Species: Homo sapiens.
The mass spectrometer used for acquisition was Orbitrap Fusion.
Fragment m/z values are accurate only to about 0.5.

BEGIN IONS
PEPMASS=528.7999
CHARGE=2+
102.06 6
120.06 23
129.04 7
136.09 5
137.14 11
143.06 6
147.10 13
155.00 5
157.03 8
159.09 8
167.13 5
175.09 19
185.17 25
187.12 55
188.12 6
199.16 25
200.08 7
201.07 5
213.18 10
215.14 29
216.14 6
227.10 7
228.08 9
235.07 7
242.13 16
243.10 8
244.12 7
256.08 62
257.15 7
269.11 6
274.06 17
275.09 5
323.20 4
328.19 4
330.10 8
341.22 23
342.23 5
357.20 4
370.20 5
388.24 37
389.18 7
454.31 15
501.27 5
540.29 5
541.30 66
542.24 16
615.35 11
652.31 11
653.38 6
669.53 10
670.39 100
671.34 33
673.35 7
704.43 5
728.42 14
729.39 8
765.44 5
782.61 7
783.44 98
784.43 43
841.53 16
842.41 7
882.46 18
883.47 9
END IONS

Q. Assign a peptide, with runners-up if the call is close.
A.
1. SSVLESLVGR(+10) 0.99

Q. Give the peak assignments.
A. y1 at 185.17, y2 at 242.13, y3 at 341.22, y4 at 454.31, y5 at 541.30, y6 at 670.39, y7 at 783.44, y8 at 882.46, b2 at 175.09, b3 at 274.06, y1-H2O at 167.13, y3-H2O at 323.20, y6-H2O at 652.31, y7-H2O at 765.44, b2-H2O at 157.03, b3-H2O at 256.08, b4-NH3 at 370.20, a2 at 147.10, y5+i at 542.24, y6+i at 671.34, y7+i at 784.43, y8+i at 883.47

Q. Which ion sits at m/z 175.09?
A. At m/z 175.09: b2, corresponding to the first 2 residues (SS), charge 1+.

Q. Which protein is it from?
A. Dynamin-1-like protein (DNM1L, O00429), residues 39 to 48.